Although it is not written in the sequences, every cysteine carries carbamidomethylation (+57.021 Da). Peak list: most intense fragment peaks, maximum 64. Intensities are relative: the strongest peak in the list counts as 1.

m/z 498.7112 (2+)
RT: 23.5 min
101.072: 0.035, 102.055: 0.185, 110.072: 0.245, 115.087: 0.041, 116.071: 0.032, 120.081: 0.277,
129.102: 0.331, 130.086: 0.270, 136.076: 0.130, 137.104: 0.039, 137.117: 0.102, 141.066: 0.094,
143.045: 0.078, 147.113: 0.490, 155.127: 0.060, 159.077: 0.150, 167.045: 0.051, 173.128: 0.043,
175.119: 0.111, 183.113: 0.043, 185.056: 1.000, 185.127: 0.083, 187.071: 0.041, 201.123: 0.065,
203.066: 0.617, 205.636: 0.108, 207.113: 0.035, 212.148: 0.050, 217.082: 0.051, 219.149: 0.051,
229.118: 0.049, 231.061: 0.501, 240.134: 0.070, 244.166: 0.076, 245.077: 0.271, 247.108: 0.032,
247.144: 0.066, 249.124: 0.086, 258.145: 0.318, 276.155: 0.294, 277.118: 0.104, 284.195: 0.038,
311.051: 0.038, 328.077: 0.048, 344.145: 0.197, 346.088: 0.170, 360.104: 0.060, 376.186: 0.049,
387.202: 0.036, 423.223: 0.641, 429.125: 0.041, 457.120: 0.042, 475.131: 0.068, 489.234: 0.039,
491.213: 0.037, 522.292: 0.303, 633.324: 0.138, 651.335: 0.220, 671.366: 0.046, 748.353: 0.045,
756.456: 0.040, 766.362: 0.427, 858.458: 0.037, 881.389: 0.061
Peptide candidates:
1. DDDEVFEK, 99%
Formula: C42H61N9O19
Precursor mass error: -0.5 ppm
Backbone bonds with an ion: 7 of 7
Protein's organism: Homo sapiens
Neutral mass: 995.408 Da
Residues the ladder does not order: none
Peak labels: y1 at 147.113; y2 at 276.155; y3 at 423.223; y4 at 522.292; y5 at 651.335; y6 at 766.362; y7 at 881.389; b2 at 231.061; b3 at 346.088; b4 at 475.131; y1-H2O at 129.102; y1-NH3 at 130.086; y2-H2O at 258.145; y5-H2O at 633.324; y6-H2O at 748.353; b3-H2O at 328.077; b4-H2O at 457.120; a2 at 203.066; internal-EV-CO at 201.123; internal-DE-CO at 217.082; internal-VF-CO at 219.149; internal-EV at 229.118; internal-DE at 245.077; internal-VF at 247.144; internal-FE-CO at 249.124; internal-FE at 277.118; internal-DEV at 344.145; internal-DDE at 360.104; internal-EVF at 376.186; internal-DEVF at 491.213; Imm-E at 102.055; Imm-F at 120.081

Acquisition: Sample origin: Homo sapiens. Sample conditions: strain: HEK293; material: cells; method: SILAC labelling; fraction: 05. Peptides were produced with trypsin as the protease. Ions fragmented via HCD.